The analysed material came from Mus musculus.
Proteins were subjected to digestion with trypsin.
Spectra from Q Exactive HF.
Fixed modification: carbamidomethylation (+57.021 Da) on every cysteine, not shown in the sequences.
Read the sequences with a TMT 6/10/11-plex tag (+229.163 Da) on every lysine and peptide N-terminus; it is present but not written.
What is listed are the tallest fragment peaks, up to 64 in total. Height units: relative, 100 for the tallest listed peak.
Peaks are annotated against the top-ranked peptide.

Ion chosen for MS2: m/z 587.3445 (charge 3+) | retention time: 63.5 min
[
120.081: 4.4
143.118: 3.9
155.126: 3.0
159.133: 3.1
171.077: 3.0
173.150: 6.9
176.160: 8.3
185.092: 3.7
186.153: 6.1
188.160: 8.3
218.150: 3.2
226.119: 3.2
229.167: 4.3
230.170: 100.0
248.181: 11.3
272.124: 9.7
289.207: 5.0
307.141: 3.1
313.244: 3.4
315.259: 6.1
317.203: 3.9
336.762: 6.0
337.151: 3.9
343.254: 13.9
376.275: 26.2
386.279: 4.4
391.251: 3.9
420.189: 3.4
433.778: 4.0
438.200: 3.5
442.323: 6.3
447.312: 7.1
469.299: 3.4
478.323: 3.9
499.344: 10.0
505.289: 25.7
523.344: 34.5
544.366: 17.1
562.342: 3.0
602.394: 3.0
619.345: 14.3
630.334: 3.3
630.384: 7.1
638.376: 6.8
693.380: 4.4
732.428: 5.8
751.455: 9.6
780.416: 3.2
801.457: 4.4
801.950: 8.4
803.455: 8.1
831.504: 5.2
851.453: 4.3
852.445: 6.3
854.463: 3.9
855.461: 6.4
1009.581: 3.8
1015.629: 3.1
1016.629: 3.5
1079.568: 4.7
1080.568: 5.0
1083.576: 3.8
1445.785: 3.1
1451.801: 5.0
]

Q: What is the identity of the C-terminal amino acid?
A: Lysine, written K.

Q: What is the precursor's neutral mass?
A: The expression (m/z − 1.00728) × 3 evaluates to 1759.012 Da.

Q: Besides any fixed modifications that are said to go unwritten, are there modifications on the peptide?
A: No, none to report.

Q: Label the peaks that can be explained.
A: 376.275: y1; 523.344: y2; 638.376: y3; 751.455: y4; 317.203: b1; 505.289: b5(2+); 619.345: b7(2+); 289.207: a1; 693.380: int GKYD; 120.081: imm. F; 230.170: cleaved tag

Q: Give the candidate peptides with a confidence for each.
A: SGKYDLDFK
Reliability: very strong
Probable co-eluting peptide: LVGMPAK (2+, m/z 587.38): 442.323: b2; 447.312: y2; 499.344: b3; 544.366: y3; 630.384: b4; 732.428: y5